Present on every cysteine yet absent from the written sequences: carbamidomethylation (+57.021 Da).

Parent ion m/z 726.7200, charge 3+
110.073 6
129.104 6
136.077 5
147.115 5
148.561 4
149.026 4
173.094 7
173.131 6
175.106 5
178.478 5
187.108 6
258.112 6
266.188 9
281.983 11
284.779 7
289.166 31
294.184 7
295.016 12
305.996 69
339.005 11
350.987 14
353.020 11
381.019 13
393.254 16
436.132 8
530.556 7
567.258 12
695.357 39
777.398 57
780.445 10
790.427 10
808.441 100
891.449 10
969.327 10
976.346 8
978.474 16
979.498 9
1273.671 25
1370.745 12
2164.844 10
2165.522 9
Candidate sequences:
1. HGNLTTALPPVVSNPIYDNR 90%
PTMs: none | Molecular formula: C96H152N28O30 | Mass error: +7.0 ppm | Share of listed intensity explained: 56% | Bond coverage: 8 of 19 | Organism: Homo sapiens | Neutral mass: 2177.138 Da | Stretches of unproven order: H1-A7, P10-V12, P15-I16, Y17-D18, N19-R20
Fragment ions: y2 (289.17), y4 (567.26), y6 (777.40), y7 (891.45), y8 (978.47), y11 (1273.67), b7 (695.36), b8 (808.44), b8-H2O (790.43), a8 (780.45), int(TA) (173.09), int(PPV) (294.18), int(PPVV) (393.25), immonium H (110.07), immonium Y (136.08)

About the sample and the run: Species of origin: Homo sapiens. Peptide fragmentation: HCD.